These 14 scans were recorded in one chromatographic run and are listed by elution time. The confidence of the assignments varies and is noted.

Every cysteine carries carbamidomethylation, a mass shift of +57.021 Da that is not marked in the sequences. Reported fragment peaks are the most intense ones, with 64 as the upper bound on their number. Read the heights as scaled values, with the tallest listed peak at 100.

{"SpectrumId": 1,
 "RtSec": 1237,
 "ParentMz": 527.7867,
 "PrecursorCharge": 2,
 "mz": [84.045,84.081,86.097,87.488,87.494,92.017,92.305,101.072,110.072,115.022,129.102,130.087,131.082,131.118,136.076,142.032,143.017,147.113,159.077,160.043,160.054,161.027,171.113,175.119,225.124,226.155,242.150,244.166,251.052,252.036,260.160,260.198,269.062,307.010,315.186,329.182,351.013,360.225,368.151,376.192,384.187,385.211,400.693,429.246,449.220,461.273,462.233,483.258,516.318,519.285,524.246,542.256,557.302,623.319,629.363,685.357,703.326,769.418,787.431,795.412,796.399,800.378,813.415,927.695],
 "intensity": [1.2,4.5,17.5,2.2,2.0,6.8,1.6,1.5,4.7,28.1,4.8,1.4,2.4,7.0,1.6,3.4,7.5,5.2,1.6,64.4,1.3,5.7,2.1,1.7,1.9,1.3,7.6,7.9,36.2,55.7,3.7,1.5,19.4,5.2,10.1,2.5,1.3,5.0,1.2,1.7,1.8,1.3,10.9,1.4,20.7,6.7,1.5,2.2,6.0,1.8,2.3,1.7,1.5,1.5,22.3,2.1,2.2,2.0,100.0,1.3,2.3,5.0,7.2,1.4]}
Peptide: LQQQQANPK (fairly confident)
Calculated monoisotopic mass: 1053.5567 Da | Bonds covered: 6 of 8 | Protein's organism: Mus musculus | Measured neutral mass: 1053.559 Da | Order not shown by the fragments: L1-Q2, A6-N7
Peak labels: 84.045 [imm. Q-NH3], 84.081 [imm. K-NH3], 86.097 [imm. L/I], 101.072 [imm. Q], 129.102 [y1-H2O], 130.087 [y1-NH3], 147.113 [y1], 225.124 [b2-NH3], 226.155 [y2-H2O], 242.150 [b2], 244.166 [y2], 429.246 [y4], 557.302 [y5], 685.357 [y6], 796.399 [y7-NH3], 813.415 [y7]

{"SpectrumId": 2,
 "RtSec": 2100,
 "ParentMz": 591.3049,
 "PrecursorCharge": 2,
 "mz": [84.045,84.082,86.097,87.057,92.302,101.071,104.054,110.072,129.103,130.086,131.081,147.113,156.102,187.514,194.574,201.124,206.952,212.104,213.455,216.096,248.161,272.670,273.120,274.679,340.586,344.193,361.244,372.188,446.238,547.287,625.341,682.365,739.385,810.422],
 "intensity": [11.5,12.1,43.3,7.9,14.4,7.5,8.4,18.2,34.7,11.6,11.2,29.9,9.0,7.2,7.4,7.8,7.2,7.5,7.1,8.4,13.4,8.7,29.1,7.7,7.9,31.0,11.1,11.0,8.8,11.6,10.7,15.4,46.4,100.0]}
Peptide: SAGGVAGGPAAGPGR (fairly confident)
Calculated monoisotopic mass: 1180.5949 Da | Bonds covered: 6 of 14 | Protein's organism: Mus musculus | Measured neutral mass: 1180.595 Da | Order not shown by the fragments: S1-G3, P9-R15
Peak labels: 131.081 [a2], 212.104 [internal-GGP], 216.096 [b3], 273.120 [b4], 344.193 [a5], 372.188 [b5], 625.341 [y7], 682.365 [y8], 739.385 [y9], 810.422 [y10]

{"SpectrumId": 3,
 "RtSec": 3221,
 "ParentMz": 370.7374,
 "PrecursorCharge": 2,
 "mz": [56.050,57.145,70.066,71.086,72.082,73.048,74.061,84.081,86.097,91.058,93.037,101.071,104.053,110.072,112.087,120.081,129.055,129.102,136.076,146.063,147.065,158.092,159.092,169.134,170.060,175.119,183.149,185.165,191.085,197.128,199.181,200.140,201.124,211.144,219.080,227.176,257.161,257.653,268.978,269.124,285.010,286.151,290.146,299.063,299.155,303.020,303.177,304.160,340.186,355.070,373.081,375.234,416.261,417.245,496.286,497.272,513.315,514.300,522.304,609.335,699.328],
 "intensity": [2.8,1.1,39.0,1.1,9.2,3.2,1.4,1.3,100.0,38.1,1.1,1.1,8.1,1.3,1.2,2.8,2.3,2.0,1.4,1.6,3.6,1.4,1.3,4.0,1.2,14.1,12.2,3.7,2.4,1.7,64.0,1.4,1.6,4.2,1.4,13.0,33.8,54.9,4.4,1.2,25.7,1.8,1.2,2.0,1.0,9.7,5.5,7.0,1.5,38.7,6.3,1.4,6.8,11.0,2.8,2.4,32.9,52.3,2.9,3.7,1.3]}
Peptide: not identified
Measured neutral mass: 739.460 Da

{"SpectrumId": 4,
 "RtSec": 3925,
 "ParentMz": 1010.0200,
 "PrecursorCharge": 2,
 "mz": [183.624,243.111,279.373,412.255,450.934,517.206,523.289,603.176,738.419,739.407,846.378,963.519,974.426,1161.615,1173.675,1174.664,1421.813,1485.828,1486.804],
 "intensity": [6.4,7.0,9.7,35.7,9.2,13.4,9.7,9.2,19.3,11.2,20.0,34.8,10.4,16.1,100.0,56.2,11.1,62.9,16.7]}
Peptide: YGAQNPSGAPLPQPTQPAPK (fairly confident)
Calculated monoisotopic mass: 2018.0221 Da | Bonds covered: 5 of 19 | Protein's organism: Mus musculus | Measured neutral mass: 2018.025 Da | Order not shown by the fragments: Y1-N5, P6-A9, P10-L11, P12-Q13, P14-Q16, P17-K20
Peak labels: 243.111 [internal-QN], 412.255 [y4], 517.206 [b5-NH3], 523.289 [y5-NH3], 738.419 [y7], 846.378 [b9], 963.519 [y9], 1173.675 [y11], 1485.828 [y15]

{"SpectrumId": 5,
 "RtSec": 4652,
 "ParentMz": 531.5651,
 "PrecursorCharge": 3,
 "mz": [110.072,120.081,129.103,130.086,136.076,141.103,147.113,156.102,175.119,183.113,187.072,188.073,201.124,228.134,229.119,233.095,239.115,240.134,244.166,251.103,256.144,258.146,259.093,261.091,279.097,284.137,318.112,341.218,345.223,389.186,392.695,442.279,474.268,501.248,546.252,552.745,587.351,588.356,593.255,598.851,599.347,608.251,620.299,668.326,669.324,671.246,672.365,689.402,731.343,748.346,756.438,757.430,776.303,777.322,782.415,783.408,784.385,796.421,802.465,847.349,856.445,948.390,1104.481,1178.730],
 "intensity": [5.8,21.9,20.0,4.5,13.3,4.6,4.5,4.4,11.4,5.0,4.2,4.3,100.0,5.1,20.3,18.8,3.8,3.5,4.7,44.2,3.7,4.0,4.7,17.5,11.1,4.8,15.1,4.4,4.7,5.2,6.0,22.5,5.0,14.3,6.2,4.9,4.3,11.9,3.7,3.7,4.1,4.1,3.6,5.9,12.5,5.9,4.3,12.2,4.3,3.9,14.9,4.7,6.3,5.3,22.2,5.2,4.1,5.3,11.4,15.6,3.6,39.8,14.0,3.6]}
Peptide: DIMEGVTADDHMMK (confident)
Calculated monoisotopic mass: 1591.6681 Da | Bonds covered: 7 of 13 | Measured neutral mass: 1591.673 Da | Order not shown by the fragments: D1-I2, M3-E4, G5-V6, H11-M13
Peak labels: 110.072 [imm. H], 129.103 [y1-H2O], 130.086 [y1-NH3], 147.113 [y1], 201.124 [a2], 229.119 [b2], 240.134 [internal-GVT-H2O], 258.146 [internal-GVT], 318.112 [internal-MEG], 546.252 [y4], 552.745 [y10++], 776.303 [y6], 847.349 [y7], 948.390 [y8], 1104.481 [y10]

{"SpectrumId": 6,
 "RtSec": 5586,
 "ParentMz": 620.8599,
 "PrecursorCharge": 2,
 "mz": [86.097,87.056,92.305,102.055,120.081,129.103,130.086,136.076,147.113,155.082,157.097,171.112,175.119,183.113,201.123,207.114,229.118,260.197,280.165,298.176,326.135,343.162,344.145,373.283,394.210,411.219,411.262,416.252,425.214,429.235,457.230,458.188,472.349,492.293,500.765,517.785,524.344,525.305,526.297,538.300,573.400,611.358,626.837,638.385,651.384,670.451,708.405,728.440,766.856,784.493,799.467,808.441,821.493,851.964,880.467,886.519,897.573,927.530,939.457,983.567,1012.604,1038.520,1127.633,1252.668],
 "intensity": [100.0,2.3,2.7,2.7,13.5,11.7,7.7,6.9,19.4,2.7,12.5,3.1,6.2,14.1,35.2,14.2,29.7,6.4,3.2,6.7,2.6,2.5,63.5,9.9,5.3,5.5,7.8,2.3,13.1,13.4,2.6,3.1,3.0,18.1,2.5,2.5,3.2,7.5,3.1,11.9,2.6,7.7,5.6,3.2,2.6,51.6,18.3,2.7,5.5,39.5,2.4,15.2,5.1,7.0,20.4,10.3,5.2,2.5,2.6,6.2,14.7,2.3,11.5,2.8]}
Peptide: LDDINPTVLIK (confident)
Calculated monoisotopic mass: 1239.7075 Da | Bonds covered: 10 of 10 | Protein's organism: Mus musculus | Measured neutral mass: 1239.705 Da | Order not shown by the fragments: none
Peak labels: 86.097 [imm. L/I], 87.056 [imm. N], 129.103 [y1-H2O], 130.086 [y1-NH3], 147.113 [y1], 201.123 [a2], 229.118 [b2], 260.197 [y2], 280.165 [internal-PTV-H2O], 298.176 [internal-PTV], 326.135 [b3-H2O], 343.162 [internal-DIN], 344.145 [b3], 373.283 [y3], 411.262 [internal-PTVL], 429.235 [a4], 457.230 [b4], 458.188 [internal-DDIN], 472.349 [y4], 524.344 [internal-PTVLI], 573.400 [y5], 670.451 [y6], 784.493 [y7], 897.573 [y8], 1012.604 [y9], 1127.633 [y10]

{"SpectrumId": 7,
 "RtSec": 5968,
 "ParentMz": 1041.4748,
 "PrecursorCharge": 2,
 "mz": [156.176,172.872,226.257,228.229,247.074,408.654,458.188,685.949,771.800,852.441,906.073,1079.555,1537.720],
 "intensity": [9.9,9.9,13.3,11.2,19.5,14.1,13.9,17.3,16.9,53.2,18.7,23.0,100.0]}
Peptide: MDINAPDMDVQGPDWHLK (tentative)
Measured neutral mass: 2080.935 Da
Peak labels: 247.074 [b2], 852.441 [y7], 1079.555 [y9], 1537.720 [y13]

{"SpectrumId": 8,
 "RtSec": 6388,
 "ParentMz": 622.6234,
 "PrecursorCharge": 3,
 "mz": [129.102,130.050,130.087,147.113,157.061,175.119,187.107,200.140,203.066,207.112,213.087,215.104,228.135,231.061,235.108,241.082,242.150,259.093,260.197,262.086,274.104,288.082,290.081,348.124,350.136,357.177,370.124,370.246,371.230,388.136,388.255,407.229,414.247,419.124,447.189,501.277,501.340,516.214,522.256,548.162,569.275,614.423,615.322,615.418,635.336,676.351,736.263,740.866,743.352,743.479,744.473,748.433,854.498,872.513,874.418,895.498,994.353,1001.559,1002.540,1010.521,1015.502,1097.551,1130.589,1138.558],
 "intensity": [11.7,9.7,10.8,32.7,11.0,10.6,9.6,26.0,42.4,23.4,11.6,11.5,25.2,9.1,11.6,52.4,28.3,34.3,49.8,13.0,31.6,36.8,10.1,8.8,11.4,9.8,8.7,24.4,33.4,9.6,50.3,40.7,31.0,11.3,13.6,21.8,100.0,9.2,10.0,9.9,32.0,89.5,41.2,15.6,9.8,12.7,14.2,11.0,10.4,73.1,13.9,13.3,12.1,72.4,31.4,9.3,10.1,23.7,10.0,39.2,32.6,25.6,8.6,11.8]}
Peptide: VDMTCEEEEELLQLK (confident)
Calculated monoisotopic mass: 1864.8434 Da | Bonds covered: 11 of 14 | Protein's organism: Mus musculus | Measured neutral mass: 1864.848 Da | Order not shown by the fragments: V1-D2, M3-T4, C5-E6
Peak labels: 129.102 [y1-H2O], 130.087 [y1-NH3], 147.113 [y1], 187.107 [a2], 215.104 [b2], 241.082 [internal-EE-H2O], 242.150 [internal-LQ], 259.093 [internal-EE], 260.197 [y2], 262.086 [internal-TC], 290.081 [internal-CE], 348.124 [internal-DMT], 370.124 [internal-EEE-H2O], 370.246 [y3-H2O], 371.230 [y3-NH3], 388.136 [internal-EEE], 388.255 [y3], 419.124 [internal-CEE], 447.189 [b4], 501.277 [y8++], 501.340 [y4], 548.162 [internal-CEEE], 614.423 [y5], 736.263 [b6], 743.479 [y6], 854.498 [y7-H2O], 872.513 [y7], 994.353 [b8], 1001.559 [y8], 1130.589 [y9]

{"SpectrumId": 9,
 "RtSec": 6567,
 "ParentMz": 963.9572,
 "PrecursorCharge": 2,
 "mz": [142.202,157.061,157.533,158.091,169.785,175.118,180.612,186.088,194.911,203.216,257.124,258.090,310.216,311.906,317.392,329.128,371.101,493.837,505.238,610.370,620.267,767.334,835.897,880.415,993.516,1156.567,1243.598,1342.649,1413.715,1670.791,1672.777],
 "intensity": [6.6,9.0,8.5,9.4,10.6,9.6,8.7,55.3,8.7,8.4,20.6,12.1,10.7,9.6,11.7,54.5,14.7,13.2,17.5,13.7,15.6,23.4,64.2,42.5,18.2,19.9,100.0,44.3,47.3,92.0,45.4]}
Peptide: NAAPCAVSYLLFDQSDR (confident)
Calculated monoisotopic mass: 1925.8942 Da | Bonds covered: 12 of 16 | Protein's organism: Mus musculus | Measured neutral mass: 1925.900 Da | Order not shown by the fragments: N1-A2, P4-C5, Q14-D16
Peak labels: 158.091 [a2], 175.118 [y1], 186.088 [b2], 257.124 [b3], 258.090 [internal-PC], 329.128 [internal-APC], 505.238 [y4], 620.267 [y5], 767.334 [y6], 835.897 [y14++], 880.415 [y7], 993.516 [y8], 1156.567 [y9], 1243.598 [y10], 1342.649 [y11], 1413.715 [y12], 1670.791 [y14]

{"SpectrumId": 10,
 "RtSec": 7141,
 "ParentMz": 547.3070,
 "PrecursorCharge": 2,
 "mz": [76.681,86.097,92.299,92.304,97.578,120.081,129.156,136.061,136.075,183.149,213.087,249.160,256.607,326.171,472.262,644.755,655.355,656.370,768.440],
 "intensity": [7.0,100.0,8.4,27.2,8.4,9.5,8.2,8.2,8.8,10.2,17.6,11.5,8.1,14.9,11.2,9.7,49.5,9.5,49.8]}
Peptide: DPILYLFGR (fairly confident)
Calculated monoisotopic mass: 1092.5968 Da | Bonds covered: 3 of 8 | Protein's organism: Mus musculus | Measured neutral mass: 1092.599 Da | Order not shown by the fragments: D1-P2, Y5-R9
Peak labels: 86.097 [imm. L/I], 120.081 [imm. F], 136.075 [imm. Y], 213.087 [b2], 326.171 [b3], 655.355 [y5], 768.440 [y6]

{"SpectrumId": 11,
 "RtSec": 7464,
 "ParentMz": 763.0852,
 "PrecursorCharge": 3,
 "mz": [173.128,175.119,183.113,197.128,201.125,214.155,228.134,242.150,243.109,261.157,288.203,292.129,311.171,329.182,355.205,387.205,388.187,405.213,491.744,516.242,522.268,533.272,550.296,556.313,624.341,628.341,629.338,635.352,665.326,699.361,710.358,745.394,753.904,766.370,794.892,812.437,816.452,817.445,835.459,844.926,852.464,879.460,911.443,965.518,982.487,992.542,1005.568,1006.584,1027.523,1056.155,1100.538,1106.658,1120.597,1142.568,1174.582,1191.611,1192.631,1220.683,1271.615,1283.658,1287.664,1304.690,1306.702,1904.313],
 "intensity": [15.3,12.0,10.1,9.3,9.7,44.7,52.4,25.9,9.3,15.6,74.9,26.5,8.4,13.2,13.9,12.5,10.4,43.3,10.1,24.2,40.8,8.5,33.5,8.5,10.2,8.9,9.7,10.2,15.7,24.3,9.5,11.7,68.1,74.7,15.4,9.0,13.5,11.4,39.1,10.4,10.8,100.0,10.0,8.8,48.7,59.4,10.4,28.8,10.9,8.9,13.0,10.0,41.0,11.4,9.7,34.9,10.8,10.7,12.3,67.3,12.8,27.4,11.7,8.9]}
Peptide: VQTVSINQILNNQSLINFNK (fairly confident)
Calculated monoisotopic mass: 2286.2332 Da | Bonds covered: 8 of 19 | Protein's organism: Mus musculus | Measured neutral mass: 2286.234 Da | Order not shown by the fragments: V1-Q2, V4-I9, N11-Q13, S14-L15, N17-F18, N19-K20
Peak labels: 228.134 [b2], 261.157 [y2], 311.171 [b3-H2O], 329.182 [b3], 522.268 [y4], 635.352 [y5], 835.459 [y7], 852.464 [b8-H2O], 1174.582 [y10-NH3], 1191.611 [y10], 1287.664 [y11-NH3], 1304.690 [y11], 1306.702 [b12-H2O]

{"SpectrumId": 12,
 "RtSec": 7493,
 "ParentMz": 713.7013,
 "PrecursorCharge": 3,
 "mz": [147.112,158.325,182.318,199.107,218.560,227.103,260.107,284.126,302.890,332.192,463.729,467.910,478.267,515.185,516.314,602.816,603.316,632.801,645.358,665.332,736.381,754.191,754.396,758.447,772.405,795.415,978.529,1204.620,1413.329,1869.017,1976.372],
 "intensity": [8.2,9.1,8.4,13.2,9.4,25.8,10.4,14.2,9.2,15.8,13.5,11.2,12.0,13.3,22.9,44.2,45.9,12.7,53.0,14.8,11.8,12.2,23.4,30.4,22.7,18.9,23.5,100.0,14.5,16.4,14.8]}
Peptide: QLGLTMQYPEGYLEALANK (fairly confident)
Calculated monoisotopic mass: 2138.0718 Da | Bonds covered: 8 of 18 | Protein's organism: Mus musculus | Measured neutral mass: 2138.082 Da | Order not shown by the fragments: Q1-Q7, P9-E10, G11-Y12, A15-L16, A17-N18
Peak labels: 147.112 [y1], 199.107 [internal-PE-CO], 227.103 [internal-PE], 260.107 [internal-MQ], 284.126 [internal-PEG], 332.192 [y3], 516.314 [y5], 602.816 [y11++], 603.316 [y11++ iso1], 645.358 [y6], 754.396 [b7-H2O], 758.447 [y7], 772.405 [b7], 978.529 [y9], 1204.620 [y11]

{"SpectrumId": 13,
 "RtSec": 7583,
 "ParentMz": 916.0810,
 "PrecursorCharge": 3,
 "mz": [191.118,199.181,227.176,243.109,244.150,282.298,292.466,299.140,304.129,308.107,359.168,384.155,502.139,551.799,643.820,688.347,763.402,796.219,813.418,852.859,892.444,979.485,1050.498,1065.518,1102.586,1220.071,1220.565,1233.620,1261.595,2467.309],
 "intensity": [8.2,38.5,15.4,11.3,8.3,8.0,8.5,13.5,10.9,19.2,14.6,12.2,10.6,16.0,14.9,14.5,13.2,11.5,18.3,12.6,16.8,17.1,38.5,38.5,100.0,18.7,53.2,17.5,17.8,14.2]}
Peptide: FCSVDSGLHSYMEMPLECILTEK (tentative)
Measured neutral mass: 2745.221 Da
Peak labels: 308.107 [b2], 551.799 [y9++], 763.402 [y6], 892.444 [y7], 1102.586 [y9], 1220.071 [y21++], 1220.565 [y21++ iso1], 1233.620 [y10]

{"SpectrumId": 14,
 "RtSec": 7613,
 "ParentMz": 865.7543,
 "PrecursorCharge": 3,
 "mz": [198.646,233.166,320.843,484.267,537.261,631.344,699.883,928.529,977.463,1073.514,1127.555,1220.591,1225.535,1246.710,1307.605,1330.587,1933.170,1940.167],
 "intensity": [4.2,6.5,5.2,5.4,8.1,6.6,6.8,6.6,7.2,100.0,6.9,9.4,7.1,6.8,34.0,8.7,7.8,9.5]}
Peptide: FLVENMLANQQSFPSEEIDLDR (tentative)
Measured neutral mass: 2594.241 Da
Peak labels: 233.166 [a2], 537.261 [y9++], 631.344 [y5], 1073.514 [y9], 1220.591 [y10], 1307.605 [y11]

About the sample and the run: Source organism: Mus musculus. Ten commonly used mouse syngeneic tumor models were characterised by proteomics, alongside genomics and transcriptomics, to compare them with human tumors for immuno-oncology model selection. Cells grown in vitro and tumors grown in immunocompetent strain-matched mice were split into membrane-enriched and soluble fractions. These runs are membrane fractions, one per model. Sample conditions: strain: EMT6; tumor type: breast cancer; extract: membrane-enriched fraction. The sample was digested using trypsin. Measured on Q Exactive (HCD).